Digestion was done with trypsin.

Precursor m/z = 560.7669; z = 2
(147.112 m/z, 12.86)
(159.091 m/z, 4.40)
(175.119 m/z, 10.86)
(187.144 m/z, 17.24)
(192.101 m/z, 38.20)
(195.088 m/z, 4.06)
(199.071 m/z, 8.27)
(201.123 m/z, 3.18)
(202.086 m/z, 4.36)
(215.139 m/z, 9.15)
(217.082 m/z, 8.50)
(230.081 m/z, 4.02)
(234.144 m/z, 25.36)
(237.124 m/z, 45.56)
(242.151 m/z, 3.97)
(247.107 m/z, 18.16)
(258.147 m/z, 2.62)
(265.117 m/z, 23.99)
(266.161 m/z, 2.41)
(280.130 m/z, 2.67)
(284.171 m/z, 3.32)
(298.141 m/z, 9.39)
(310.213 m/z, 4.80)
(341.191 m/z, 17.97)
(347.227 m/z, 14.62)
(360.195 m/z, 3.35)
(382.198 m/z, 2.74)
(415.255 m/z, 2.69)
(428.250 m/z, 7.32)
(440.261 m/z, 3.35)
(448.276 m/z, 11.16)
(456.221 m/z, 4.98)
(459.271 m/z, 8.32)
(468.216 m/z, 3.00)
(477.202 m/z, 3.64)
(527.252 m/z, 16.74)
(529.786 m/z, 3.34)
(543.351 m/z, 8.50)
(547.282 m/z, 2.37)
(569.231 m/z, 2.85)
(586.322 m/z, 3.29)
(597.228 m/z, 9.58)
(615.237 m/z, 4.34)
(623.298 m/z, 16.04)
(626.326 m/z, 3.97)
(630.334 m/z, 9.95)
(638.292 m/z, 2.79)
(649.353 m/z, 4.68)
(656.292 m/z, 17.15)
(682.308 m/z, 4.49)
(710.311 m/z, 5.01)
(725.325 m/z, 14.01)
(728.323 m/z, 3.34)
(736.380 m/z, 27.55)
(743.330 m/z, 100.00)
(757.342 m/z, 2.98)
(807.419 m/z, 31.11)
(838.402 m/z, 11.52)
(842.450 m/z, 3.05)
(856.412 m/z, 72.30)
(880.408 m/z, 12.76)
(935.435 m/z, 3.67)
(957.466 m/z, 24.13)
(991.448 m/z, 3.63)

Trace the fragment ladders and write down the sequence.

For the precursor at m/z 560.7669 in charge state 2+, the neutral mass is 1119.519 Da.

y series, read from the C-terminus, beginning at water plus a proton (19.018):
y1 147.112: +128.094 = K
y2 284.171: +137.059 = H
y3 341.191: +57.020 = G
y4 456.221: +115.030 = D
y5 527.252: +71.031 = A
y6 656.292: +129.040 = E
y7 743.330: +87.038 = S
y8 856.412: +113.082 = L/I
y9 957.466: +101.054 = T
The last y ion falls 163.06 short of MH+, which corresponds to Y

With a calculated mass of 1119.520 Da, YTISEADGHK is the matched peptide. These steps cannot tell L from I.

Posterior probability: 99%
Identified fragments: y7 743.330, y8 856.412, a2 237.124, y9 957.466, b2 265.117, b2-H2O 247.107, y3 341.191, internal TI-CO 187.144, y6 656.292, y5 527.252, y7-H2O 725.325, y1 147.112, y8-H2O 838.402, internal TI 215.139, internal SE 217.082, internal SE-H2O 199.071, y4 456.221, internal GH 195.088, b3-H2O 360.195, y2 284.171, internal IS 201.123, y6-H2O 638.292, y2-H2O 266.161